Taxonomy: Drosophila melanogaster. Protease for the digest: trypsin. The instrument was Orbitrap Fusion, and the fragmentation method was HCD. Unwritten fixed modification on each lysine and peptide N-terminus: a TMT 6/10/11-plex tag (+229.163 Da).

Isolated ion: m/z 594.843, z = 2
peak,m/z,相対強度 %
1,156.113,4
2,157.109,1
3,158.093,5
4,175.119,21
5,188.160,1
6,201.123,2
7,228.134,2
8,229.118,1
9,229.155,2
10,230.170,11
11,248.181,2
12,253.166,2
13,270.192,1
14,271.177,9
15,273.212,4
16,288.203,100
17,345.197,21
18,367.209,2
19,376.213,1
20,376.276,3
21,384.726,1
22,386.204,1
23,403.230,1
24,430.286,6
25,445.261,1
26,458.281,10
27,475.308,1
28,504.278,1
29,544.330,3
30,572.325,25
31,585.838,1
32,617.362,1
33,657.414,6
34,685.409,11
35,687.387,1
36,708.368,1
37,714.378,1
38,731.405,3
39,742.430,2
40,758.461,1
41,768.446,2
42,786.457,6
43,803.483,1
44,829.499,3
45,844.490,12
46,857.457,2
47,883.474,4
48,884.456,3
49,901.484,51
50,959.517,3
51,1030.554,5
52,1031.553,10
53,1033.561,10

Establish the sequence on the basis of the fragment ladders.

Neutral mass 1187.671 Da (precursor m/z 594.843, 2+).

In the y series, reading runs from the C-terminus and begins at water plus a proton (19.018):
y1 175.119: +156.101 = R
y2 288.203: +113.084 = L/I
y3 403.230: +115.027 = D
y4 504.278: +101.048 = T
y5 617.362: +113.084 = L/I
y6 731.405: +114.043 = N
y7 844.490: +113.085 = L/I
Last y ion to whole peptide (MH+): 344.19 = D with the terminal +229.16

b ladder as read from the N-terminus, with a proton (1.007) as the base:
b1 345.197: +344.190 = D with the terminal +229.16
b2 458.281: +113.084 = L/I
b3 572.325: +114.044 = N
b4 685.409: +113.084 = L/I
b5 786.457: +101.048 = T
b6 901.484: +115.027 = D
Subtract the last b ion from the whole peptide (MH+, less water): 269.18 = possibly L/I + R (order not shown)

The match is the peptide DINLTDLR. Its calculated mass is 1187.671 Da. The steps do not tell L from I, so the letters chosen there are not shown by the ladders.

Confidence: 0.99
Matched peaks: y1-H2O = 157.109; y1-NH3 = 158.093; y1 = 175.119; int(DL-CO) = 201.123; int(IN) = 228.134; int(DL) = 229.118; intact tag = 230.170; y2-H2O = 270.192; y2-NH3 = 271.177; y2 = 288.203; b1 = 345.197; y3-NH3 = 386.204; y3 = 403.230; a2 = 430.286; b2 = 458.281; y4 = 504.278; a3 = 544.330; b3 = 572.325; precursor-H2O++ = 585.838; y5 = 617.362; a4 = 657.414; b4 = 685.409; y6-NH3 = 714.378; y6 = 731.405; a5 = 758.461; b5-H2O = 768.446; b5 = 786.457; y7 = 844.490; b6-H2O = 883.474; b6-NH3 = 884.456; b6 = 901.484